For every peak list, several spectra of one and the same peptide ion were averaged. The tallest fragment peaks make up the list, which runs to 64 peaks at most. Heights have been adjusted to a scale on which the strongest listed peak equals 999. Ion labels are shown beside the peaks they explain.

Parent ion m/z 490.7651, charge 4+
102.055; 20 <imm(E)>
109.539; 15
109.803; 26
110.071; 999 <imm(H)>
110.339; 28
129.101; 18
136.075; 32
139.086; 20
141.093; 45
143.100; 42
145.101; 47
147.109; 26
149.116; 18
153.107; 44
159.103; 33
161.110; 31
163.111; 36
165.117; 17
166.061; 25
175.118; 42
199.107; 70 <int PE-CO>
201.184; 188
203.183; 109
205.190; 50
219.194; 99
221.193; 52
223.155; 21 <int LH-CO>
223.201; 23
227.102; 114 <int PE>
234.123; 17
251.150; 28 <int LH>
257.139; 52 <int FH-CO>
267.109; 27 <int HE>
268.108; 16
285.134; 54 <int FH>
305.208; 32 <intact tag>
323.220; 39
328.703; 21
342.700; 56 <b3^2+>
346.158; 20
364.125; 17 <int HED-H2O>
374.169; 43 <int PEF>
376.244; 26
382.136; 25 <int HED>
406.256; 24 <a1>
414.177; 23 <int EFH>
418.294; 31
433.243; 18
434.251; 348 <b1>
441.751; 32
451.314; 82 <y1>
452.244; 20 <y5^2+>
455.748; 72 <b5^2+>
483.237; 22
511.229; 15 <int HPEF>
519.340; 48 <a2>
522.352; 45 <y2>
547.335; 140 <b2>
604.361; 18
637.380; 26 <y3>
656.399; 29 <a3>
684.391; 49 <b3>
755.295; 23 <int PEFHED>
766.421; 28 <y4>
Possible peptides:
* (itraq8)-ELHPEFHEDAK(itraq8) (prob. 99%)
Modified residues: an iTRAQ 8-plex tag on the N-terminus and an iTRAQ 8-plex tag on K11; Molecular formula: C74[13C]14H134N22[15N]2O26; Cleavages seen: 9 of 10; From protein: Large ribosomal subunit protein bL31c (RPL31, Q9FWS4); Location: 52-62; Order not shown by the fragments: P4-E5

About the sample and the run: Taxon: Arabidopsis thaliana. Fragmentation technique: HCD.